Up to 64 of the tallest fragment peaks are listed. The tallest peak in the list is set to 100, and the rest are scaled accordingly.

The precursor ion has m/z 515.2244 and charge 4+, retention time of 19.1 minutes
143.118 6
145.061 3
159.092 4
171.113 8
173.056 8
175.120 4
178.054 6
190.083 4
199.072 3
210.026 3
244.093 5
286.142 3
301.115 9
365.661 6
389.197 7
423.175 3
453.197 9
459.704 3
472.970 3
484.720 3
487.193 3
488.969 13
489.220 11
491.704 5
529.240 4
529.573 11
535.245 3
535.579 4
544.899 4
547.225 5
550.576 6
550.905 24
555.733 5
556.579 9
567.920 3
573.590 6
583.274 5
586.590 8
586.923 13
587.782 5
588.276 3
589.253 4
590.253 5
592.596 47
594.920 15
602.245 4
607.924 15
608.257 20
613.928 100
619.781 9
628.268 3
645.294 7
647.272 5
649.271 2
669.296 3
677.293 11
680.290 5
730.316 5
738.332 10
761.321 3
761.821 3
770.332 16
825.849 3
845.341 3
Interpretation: not identified

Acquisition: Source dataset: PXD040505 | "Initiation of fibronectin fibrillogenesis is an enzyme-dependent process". organism=Homo sapiens. Proteins were cut into peptides with trypsin. Fragmentation was carried out by HCD.